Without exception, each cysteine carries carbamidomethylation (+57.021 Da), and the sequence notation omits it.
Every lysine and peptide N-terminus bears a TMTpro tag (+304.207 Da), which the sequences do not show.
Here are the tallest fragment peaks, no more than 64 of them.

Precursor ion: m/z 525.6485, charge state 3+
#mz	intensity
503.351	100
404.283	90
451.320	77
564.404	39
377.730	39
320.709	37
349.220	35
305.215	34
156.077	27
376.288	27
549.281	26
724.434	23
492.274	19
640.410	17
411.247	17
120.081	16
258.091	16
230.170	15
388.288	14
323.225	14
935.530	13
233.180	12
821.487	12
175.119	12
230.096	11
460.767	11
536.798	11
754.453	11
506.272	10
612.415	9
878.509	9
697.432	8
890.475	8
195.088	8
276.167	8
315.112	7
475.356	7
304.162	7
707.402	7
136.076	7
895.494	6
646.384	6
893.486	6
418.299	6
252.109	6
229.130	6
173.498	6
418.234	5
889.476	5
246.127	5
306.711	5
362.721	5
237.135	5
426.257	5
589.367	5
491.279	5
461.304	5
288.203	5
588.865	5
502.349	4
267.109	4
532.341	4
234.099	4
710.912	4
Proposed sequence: VVHGGPCLK [0.99]
Elemental formula: C58[13C]14H121N15[15N]4O17S
Precursor mass error: -1.5 ppm
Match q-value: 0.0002
Protein: Kallikrein i (Klk6, A0A1R3UDT9)
Residues: 38-46
Species: Rattus norvegicus
Order taken from the database: none
Labelled peaks: 195.088 int(HG), 230.096 int(PC-CO), 237.135 int(VH), 252.109 int(HGG), 258.091 int(PC), 305.215 whole tag, 315.112 int(GPC), 320.709 b3++, 349.220 b4++, 362.721 y3++, 376.288 a1, 377.730 b5++, 404.283 b1, 411.247 y4++, 426.257 b6++, 451.320 y1, 475.356 a2, 503.351 b2, 506.272 b7++, 536.798 y7++, 564.404 y2, 612.415 a3, 640.410 b3, 697.432 b4, 707.402 y3-NH3, 724.434 y3, 754.453 b5, 821.487 y4, 878.509 y5, 935.530 y6

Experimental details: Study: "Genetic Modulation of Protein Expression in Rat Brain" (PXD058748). Biological source: Rattus norvegicus. Recorded for this sample: material: whole brain. The protein sample was treated with trypsin for digestion. MS instrument: Orbitrap Fusion | fragmentation: HCD.